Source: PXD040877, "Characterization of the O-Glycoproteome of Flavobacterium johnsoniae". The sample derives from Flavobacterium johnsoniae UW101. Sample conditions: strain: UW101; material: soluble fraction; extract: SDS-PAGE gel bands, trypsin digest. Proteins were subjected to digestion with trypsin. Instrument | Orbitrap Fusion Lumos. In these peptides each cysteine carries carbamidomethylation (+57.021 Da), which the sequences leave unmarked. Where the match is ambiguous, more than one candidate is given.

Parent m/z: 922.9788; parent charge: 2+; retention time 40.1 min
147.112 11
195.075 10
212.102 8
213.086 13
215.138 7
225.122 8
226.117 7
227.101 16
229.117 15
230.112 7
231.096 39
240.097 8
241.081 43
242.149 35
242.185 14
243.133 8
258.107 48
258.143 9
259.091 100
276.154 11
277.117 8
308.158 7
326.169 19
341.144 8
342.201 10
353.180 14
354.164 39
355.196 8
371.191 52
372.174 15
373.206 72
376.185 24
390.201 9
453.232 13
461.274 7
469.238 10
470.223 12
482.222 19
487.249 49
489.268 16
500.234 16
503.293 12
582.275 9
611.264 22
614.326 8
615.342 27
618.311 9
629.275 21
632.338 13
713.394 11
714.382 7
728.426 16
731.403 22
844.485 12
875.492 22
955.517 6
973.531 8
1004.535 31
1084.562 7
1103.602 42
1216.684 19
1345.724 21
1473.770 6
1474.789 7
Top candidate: EEIQEIVEFLKNPEK (secure, 99%)
Mods: none
Molecular formula: C83H133N19O28
Calculated monoisotopic mass: 1843.9567 Da
Mass error: -7.4 ppm
Bonds covered: 13 of 14
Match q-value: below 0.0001
Protein match: ATP-dependent zinc metalloprotease FtsH (ftsH, A5FGN4)
Residues: 202-216
Neutral mass: 1843.943 Da
Order not shown by the fragments: none
Peak annotations:
- y1, 147.112
- y2, 276.154
- y3, 373.206
- y4, 487.249
- y5, 615.342
- y6, 728.426
- y7, 875.492
- y8, 1004.535
- y9, 1103.602
- y10, 1216.684
- y11, 1345.724
- b2, 259.091
- b3, 372.174
- b4, 500.234
- b5, 629.275
- y2-H2O, 258.143
- y3-H2O, 355.196
- y4-H2O, 469.238
- y4-NH3, 470.223
- b2-H2O, 241.081
- b3-H2O, 354.164
- b4-H2O, 482.222
- b5-H2O, 611.264
- a2, 231.096
- int NP, 212.102
- int EI-CO, 215.138
- int EI-H2O, 225.122
- int PE, 227.101
- int VE, 229.117
- int QE-CO, 230.112
- int QE-H2O, 240.097
- int IQ, 242.149
- int LK, 242.185
- int EI, 243.133
- int QE, 258.107
- int EF, 277.117
- int NPE, 341.144
- int EIV, 342.201
- int EIQ-H2O, 353.180
- int EIQ, 371.191
- int VEF, 376.185
- int EFL, 390.201
- int IVEF, 489.268
- int FLKN, 503.293